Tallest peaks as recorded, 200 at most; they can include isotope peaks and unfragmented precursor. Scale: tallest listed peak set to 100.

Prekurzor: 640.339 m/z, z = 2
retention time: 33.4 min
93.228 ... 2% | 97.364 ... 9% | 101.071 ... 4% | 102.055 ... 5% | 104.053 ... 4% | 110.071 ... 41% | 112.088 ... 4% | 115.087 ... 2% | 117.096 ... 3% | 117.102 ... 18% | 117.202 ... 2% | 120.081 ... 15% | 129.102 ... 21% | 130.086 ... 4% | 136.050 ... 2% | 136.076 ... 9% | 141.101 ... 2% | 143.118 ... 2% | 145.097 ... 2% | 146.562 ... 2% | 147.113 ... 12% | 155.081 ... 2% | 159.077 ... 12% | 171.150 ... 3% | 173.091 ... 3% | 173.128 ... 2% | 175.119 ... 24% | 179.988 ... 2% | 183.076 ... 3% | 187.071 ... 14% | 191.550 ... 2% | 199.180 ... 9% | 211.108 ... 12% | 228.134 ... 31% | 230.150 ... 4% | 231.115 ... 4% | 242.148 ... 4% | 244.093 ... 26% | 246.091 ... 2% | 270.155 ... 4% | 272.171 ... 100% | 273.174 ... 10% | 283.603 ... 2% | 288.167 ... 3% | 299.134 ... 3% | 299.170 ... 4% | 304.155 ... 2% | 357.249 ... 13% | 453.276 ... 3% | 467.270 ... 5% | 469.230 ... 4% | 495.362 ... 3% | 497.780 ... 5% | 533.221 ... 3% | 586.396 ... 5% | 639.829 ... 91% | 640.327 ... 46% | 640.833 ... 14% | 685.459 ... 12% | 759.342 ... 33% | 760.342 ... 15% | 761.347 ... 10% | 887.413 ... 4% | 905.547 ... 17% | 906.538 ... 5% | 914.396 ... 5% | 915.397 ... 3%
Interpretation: DAGMGYVTKPLK, probability 99%
Calculated mass: 1278.6642 Da
Explained intensity: 20%
Cleavages seen: 7 of 11
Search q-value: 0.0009
Protein match: Xanthine dehydrogenase, molybdenum binding subunit apoprotein / Xanthine oxidase (Pden_4258, A1B9X8)
Protein positions: 143-154
Protein's organism: Paracoccus denitrificans
Observed mass: 1278.663 Da
Identified fragments: 147.11 (y1), 357.25 (y3), 586.40 (y5), 685.46 (y6), 905.55 (y8), 453.28 (y8++), 187.07 (b2), 244.09 (b3), 129.10 (y1-H2O), 130.09 (y1-NH3), 159.08 (a2), 246.09 (int GMG), 104.05 (immonium M), 136.08 (immonium Y)

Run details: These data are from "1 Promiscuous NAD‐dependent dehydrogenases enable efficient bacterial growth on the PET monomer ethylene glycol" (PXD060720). The sample originates from Paracoccus denitrificans SD1. Cleavage enzyme: trypsin. The spectra come from Orbitrap Exploris 480, and fragmentation was by HCD.